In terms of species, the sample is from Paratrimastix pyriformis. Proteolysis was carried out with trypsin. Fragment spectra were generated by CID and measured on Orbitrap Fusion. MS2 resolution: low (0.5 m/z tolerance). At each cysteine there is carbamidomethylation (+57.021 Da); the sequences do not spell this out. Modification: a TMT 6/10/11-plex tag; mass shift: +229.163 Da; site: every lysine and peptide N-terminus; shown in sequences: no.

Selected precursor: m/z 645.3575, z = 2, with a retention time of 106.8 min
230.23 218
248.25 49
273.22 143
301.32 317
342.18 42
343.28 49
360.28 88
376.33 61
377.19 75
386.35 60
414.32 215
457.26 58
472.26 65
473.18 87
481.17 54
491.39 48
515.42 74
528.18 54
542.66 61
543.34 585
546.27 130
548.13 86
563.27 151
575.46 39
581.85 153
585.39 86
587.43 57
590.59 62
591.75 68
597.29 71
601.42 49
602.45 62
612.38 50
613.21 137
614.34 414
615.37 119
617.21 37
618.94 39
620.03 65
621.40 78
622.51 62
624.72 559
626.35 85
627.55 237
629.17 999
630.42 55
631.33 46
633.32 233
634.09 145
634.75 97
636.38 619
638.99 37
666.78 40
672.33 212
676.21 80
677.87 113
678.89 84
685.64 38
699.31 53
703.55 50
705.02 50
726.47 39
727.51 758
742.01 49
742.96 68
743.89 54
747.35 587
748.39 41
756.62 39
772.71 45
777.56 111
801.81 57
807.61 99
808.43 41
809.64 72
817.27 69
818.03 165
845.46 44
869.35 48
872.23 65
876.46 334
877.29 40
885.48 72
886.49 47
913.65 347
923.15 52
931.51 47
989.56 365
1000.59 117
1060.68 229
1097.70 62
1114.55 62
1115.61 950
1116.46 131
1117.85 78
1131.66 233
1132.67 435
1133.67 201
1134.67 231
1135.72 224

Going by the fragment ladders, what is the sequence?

The 2+ precursor ion, m/z 645.3575, has neutral mass 1288.700 Da.

We read the y series from the C-terminus, starting from water plus a proton (19.018):
y ion 377.19: +358.17 = an unread stretch
y ion 563.27: +186.08 = W
y ion 747.35: +184.08 = possibly A + L/I, or P + S
y ion 876.46: +129.11 = E
y ion 989.56: +113.10 = L/I
From the last y ion to the intact peptide (MH+): 300.15 = A with the terminal +229.16

The b series goes from the N-terminus, and its starting value is a proton (1.007):
b1 301.32: +300.31 = A with the terminal +229.16
b2 414.32: +113.00 = L/I
b3 543.34: +129.02 = E
b4 614.34: +71.00 = A
b5 727.51: +113.17 = L/I
b6 913.65: +186.14 = W
b7 1000.59: +86.94 = S
b8 1115.61: +115.02 = D
Whole peptide (MH+, less water) minus the last b ion: 156.09 = R

Peptide match AIEALWSDR; calc. mass 1288.698 Da. The mass differences alone cannot distinguish L from I.

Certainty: almost certain, 99%
Fragment annotation: 273.22 is a1; 301.32 is b1; 360.28 is y3-NH3; 377.19 is y3; 386.35 is a2; 414.32 is b2; 515.42 is a3; 543.34 is b3; 546.27 is y4-NH3; 563.27 is y4; 614.34 is b4; 615.37 is b4 M+1; 636.38 is p-H2O²⁺; 727.51 is b5; 747.35 is y6; 748.39 is y6 M+1; 876.46 is y7; 877.29 is y7 M+1; 913.65 is b6; 989.56 is y8; 1000.59 is b7; 1097.70 is b8-H2O; 1115.61 is b8; 1116.46 is b8 M+1